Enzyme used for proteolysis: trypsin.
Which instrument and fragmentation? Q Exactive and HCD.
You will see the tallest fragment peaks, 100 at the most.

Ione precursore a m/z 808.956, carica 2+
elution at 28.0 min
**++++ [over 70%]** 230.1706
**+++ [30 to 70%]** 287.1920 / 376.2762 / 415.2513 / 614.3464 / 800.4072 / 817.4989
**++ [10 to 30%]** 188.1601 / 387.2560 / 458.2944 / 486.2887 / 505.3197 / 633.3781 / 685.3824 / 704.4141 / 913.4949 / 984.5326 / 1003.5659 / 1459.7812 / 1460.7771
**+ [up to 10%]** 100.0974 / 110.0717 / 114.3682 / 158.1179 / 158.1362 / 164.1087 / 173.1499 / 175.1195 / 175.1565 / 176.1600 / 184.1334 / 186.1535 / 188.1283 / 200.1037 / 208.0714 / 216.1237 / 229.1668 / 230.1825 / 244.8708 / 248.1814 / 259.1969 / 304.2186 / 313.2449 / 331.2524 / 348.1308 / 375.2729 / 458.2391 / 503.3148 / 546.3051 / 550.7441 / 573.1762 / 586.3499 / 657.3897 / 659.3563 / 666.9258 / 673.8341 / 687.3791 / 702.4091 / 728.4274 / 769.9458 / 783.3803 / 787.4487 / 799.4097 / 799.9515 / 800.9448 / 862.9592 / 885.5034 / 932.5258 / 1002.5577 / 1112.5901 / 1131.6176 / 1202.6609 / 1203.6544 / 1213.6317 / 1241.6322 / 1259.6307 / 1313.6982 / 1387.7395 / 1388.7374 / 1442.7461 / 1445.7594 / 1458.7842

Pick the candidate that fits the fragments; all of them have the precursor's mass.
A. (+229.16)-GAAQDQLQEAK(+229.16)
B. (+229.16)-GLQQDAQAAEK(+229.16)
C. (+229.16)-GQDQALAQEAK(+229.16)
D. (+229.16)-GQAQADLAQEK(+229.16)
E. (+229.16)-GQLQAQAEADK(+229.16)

Answer: D ((+229.16)-GQAQADLAQEK(+229.16)). Ion matches (b and y): 7 for A, 5 for B, 7 for C, 19 for D and 5 for E.

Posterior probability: 0.99
Ion assignments: 200.1037 is internal-QA | 230.1706 is intact tag | 259.1969 is a1 | 287.1920 is b1 | 376.2762 is y1 | 387.2560 is a2 | 415.2513 is b2 | 458.2944 is a3 | 486.2887 is b3 | 505.3197 is y2 | 586.3499 is a4 | 614.3464 is b4 | 633.3781 is y3 | 657.3897 is a5 | 685.3824 is b5 | 704.4141 is y4 | 783.3803 is b6-NH3 | 799.9515 is precursor-H2O++ | 800.4072 is b6 | 817.4989 is y5 | 885.5034 is a7 | 913.4949 is b7 | 932.5258 is y6 | 984.5326 is b8 | 1003.5659 is y7 | 1112.5901 is b9 | 1131.6176 is y8 | 1202.6609 is y9 | 1213.6317 is a10 | 1241.6322 is b10 | 1313.6982 is y10-NH3